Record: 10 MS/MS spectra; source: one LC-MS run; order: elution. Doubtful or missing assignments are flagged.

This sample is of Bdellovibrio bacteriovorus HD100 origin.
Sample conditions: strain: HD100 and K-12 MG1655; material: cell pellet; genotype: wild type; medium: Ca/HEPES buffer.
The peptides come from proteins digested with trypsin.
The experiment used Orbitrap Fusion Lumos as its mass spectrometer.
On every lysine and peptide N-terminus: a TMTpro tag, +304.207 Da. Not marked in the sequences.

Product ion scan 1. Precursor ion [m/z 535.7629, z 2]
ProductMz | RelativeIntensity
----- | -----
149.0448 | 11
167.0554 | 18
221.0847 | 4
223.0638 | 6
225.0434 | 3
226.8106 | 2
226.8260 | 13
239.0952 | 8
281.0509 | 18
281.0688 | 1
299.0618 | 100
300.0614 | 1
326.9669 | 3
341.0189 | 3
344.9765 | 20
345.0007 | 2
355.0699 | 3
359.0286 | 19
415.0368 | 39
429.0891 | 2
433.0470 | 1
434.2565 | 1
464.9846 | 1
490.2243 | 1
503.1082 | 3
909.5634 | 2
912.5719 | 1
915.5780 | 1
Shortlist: unidentified

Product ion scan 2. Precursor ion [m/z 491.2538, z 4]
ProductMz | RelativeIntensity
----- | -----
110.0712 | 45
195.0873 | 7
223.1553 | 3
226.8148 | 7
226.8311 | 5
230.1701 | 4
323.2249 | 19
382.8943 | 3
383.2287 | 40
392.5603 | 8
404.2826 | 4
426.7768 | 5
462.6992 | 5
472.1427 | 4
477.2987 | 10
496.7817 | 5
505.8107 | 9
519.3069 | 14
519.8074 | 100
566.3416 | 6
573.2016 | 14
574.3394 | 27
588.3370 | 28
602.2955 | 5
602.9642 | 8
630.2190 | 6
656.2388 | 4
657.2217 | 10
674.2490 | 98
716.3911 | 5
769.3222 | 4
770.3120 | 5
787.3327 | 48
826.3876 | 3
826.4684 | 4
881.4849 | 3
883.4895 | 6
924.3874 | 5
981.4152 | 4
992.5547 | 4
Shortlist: no reliable match

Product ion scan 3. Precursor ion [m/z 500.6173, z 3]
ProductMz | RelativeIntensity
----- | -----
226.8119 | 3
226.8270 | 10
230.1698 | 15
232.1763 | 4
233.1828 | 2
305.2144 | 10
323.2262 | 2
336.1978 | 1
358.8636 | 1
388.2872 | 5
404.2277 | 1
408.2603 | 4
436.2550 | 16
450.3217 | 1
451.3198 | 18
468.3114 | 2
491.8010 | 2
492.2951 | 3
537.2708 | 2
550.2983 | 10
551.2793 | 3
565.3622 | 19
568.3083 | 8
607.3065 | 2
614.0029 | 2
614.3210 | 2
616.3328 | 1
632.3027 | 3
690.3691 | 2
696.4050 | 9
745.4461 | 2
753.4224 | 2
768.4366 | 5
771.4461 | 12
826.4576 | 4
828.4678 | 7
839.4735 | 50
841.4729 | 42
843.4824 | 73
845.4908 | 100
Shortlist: unknown

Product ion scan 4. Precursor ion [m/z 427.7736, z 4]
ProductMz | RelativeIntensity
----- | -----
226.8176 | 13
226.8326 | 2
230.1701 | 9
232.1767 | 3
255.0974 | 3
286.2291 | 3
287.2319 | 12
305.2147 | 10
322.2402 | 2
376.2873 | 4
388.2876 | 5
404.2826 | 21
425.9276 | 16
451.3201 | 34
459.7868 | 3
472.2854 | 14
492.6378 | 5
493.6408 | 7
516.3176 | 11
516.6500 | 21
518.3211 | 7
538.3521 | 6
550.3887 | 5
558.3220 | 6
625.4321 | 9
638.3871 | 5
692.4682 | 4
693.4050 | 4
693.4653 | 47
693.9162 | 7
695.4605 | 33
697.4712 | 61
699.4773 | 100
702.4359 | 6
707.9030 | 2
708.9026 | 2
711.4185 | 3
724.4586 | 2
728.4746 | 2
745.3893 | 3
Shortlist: no reliable match

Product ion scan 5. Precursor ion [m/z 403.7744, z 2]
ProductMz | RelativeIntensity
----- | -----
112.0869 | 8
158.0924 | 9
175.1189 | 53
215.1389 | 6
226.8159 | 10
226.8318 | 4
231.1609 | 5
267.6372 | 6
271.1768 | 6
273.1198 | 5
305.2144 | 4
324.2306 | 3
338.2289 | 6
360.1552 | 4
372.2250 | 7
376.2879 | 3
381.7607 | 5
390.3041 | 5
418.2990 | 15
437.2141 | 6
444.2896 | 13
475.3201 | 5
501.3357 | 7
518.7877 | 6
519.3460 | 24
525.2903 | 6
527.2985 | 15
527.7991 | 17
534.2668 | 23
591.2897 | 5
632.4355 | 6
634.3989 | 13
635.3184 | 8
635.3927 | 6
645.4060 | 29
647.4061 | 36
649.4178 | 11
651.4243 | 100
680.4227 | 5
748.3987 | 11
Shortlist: no peptide assigned

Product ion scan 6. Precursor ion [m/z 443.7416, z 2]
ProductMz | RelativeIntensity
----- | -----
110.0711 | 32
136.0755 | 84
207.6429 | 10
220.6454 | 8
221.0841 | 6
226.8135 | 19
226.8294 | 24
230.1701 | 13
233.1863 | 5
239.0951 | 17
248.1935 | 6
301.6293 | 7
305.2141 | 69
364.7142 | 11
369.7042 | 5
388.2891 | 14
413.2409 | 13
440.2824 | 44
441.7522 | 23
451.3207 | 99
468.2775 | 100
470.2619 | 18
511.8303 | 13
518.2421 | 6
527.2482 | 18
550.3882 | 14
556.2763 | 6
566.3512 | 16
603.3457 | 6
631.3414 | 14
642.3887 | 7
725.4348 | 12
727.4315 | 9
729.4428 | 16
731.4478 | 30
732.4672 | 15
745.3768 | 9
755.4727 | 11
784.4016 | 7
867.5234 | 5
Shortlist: no peptide assigned

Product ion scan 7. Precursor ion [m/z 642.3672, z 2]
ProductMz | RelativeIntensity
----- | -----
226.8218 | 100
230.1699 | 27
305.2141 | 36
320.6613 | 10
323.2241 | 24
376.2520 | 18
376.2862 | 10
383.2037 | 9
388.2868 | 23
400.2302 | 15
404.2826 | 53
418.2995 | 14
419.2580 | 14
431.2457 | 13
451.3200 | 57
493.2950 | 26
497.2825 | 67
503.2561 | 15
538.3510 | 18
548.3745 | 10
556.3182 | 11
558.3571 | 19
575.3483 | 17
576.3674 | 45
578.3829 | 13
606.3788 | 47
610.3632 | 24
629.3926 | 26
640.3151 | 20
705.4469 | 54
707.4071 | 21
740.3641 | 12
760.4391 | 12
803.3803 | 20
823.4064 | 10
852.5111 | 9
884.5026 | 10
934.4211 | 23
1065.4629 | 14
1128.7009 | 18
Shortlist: unassigned
A peptide near this m/z would explain some peaks: TSLVFGQM[Oxidation]NEPPGAR (3+, m/z 642.00): y(4) 400.23, b(2) 493.30, y(5) 497.28, b(3) 606.38, b(4) 705.45, y(7) 740.36, b(5) 852.51

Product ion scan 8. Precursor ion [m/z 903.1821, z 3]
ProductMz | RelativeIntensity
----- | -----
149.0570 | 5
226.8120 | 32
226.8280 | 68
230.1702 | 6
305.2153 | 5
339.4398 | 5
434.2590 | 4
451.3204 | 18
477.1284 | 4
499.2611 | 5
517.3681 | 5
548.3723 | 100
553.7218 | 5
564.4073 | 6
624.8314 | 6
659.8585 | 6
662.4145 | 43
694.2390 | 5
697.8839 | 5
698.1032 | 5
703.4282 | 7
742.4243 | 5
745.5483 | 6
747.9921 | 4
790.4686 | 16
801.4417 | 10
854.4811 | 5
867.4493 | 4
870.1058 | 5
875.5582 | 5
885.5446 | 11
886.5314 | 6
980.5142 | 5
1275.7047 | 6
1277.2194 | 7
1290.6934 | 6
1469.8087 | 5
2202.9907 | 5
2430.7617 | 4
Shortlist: unassigned

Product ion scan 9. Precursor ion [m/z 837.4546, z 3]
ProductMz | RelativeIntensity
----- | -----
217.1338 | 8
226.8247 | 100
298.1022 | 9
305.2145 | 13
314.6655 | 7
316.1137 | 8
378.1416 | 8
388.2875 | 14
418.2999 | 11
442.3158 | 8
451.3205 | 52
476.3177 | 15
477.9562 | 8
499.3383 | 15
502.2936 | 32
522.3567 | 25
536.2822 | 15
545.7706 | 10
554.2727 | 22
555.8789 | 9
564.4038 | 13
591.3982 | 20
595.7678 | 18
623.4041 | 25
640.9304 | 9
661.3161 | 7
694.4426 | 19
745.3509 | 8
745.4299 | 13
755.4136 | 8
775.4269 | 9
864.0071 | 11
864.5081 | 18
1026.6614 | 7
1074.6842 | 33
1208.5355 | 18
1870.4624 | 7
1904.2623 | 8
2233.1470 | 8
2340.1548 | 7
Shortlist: unidentified

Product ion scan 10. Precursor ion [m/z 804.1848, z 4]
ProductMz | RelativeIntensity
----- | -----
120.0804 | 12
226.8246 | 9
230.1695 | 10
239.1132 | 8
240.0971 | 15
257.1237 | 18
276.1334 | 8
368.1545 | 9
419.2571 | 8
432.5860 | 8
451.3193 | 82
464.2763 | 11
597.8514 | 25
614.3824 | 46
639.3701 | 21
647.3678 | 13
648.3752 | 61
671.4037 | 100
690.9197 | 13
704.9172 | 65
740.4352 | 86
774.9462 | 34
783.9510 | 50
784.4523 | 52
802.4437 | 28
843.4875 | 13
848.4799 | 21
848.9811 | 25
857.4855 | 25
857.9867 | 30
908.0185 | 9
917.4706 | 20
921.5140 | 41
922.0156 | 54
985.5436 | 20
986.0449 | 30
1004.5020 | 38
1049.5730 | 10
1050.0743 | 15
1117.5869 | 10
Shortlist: unidentified